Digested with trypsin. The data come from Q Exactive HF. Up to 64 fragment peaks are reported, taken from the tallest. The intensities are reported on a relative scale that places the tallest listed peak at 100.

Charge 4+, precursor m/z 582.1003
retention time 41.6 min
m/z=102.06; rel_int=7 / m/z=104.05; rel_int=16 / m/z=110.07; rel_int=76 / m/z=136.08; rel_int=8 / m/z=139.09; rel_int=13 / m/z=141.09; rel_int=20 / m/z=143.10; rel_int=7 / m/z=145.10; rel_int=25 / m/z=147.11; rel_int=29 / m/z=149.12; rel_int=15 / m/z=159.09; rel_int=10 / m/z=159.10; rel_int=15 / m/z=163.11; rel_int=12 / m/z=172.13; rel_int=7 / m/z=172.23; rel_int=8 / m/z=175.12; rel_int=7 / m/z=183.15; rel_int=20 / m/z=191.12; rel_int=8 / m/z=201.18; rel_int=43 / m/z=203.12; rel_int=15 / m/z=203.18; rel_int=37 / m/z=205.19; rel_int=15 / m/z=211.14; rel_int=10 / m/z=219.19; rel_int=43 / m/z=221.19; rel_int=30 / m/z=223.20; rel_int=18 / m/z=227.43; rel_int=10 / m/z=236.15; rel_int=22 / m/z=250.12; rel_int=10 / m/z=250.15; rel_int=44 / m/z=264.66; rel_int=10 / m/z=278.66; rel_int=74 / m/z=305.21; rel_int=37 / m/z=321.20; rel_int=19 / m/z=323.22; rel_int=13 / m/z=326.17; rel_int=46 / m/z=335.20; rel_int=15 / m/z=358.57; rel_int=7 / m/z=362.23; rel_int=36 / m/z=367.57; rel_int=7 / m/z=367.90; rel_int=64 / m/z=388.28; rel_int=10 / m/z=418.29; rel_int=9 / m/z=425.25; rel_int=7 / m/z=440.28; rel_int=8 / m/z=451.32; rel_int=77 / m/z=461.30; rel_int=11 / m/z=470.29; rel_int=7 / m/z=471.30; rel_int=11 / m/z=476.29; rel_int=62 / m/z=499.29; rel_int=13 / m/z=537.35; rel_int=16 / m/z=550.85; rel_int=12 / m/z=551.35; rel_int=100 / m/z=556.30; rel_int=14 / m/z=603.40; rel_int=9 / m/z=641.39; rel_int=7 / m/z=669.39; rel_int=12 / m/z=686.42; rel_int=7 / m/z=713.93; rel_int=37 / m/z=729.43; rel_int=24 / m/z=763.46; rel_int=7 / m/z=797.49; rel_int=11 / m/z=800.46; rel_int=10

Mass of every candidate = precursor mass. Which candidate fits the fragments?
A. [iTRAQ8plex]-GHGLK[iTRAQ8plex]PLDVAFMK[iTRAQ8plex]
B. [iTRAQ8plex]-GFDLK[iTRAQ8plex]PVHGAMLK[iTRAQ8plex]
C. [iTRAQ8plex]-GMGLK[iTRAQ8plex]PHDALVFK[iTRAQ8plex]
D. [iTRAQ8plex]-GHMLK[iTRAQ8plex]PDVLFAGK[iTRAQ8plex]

[iTRAQ8plex]-GHGLK[iTRAQ8plex]PLDVAFMK[iTRAQ8plex], choice A.

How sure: 0.99
Ions assigned: {"imm. M": 104.05, "imm. H": 110.07, "int PL-CO": 183.15, "int PL": 211.14, "b2++": 250.15, "b3++": 278.66, "cleaved tag": 305.21, "b4++": 335.20, "b1+": 362.23, "b5+++": 367.90, "y1+": 451.32, "a2+": 471.30, "b8+++": 476.29, "b2+": 499.29, "b5++": 551.35, "b3+": 556.30, "a4+": 641.39, "b4+": 669.39, "b8++": 713.93, "y3+": 729.43, "b9++": 763.46, "y4+": 800.46}